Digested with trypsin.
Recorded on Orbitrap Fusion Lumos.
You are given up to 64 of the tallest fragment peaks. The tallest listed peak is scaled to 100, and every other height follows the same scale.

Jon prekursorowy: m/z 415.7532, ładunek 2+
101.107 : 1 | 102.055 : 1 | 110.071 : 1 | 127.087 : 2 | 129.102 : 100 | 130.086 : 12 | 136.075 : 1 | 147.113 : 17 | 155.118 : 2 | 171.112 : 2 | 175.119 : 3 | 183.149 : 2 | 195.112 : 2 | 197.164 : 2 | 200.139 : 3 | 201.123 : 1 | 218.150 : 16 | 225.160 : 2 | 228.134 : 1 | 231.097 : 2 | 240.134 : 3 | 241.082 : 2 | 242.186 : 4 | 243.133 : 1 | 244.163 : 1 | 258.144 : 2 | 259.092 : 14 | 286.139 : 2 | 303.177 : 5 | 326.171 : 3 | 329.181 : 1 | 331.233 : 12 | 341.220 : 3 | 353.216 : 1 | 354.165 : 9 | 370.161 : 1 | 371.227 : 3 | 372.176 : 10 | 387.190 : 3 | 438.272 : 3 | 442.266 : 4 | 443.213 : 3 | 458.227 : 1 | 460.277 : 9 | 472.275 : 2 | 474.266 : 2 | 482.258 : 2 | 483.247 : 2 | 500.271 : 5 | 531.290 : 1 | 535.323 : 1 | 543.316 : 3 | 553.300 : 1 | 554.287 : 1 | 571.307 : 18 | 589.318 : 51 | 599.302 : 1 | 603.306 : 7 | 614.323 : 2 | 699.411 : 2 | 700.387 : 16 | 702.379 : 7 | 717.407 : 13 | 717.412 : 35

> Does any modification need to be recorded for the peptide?
No, there is none to report.

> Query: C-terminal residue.
That is lysine (K).

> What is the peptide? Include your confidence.
LKEELAK (confidence 99%)

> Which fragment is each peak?
y1 (147.113), y2 (218.150), y3 (331.233), y4 (460.277), y5 (589.318), y6 (717.412), b2 (242.186), b3 (371.227), b4 (500.271), y1-18 (129.102), y1-17 (130.086), y2-18 (200.139), y2-17 (201.123), y4-18 (442.266), y5-18 (571.307), y6-17 (700.387), b2-17 (225.160), b3-18 (353.216), b4-18 (482.258), b4-17 (483.247), a4 (472.275), int EE-28 (231.097), int KE-18 (240.134), int EE-18 (241.082), int EL (243.133), int KE (258.144), int EE (259.092), int EEL-18 (354.165), int EEL (372.176), int EELA (443.213), imm(K) (101.107), imm(E) (102.055)